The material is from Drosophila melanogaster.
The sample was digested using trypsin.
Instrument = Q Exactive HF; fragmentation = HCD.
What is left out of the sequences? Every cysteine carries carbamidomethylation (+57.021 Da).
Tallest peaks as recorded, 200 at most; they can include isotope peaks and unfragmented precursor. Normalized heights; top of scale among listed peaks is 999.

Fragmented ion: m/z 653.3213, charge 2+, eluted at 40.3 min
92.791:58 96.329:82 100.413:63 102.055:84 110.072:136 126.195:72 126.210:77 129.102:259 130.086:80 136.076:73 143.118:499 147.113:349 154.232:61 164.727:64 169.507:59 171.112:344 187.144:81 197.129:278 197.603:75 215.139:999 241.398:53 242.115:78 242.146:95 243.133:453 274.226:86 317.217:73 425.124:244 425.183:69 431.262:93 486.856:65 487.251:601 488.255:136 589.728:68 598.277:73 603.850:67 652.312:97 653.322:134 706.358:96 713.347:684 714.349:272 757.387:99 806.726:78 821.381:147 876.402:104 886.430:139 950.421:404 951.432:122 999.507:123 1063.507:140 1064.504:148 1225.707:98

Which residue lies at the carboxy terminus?
Lysine, written K.

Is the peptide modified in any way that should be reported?
Yes, namely oxidation on M6.

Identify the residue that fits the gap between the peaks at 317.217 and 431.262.
The residue mass of asparagine (N) is 114.043, which matches the gap of 114.045.

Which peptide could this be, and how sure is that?
EIIEDM(+15.99)QNGIK (prob. 99%)

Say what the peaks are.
{"102.055": "a_1", "129.102": "y_1-H2O", "130.086": "y_1-NH3", "147.113": "y_1", "215.139": "a_2", "243.133": "b_2", "317.217": "y_3", "431.262": "y_4", "653.322": "p²⁺", "706.358": "y_6", "757.387": "y_7-CH4SO", "821.381": "y_7", "886.430": "y_8-CH4SO", "950.421": "y_8", "951.432": "y_8 13C", "999.507": "y_9-CH4SO", "1063.507": "y_9", "1064.504": "y_9 13C"}

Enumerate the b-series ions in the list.
b2.

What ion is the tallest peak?
The peak at m/z 215.139 is the ion a_2, which here means the first 2 residues (EI), charge 1+, minus CO.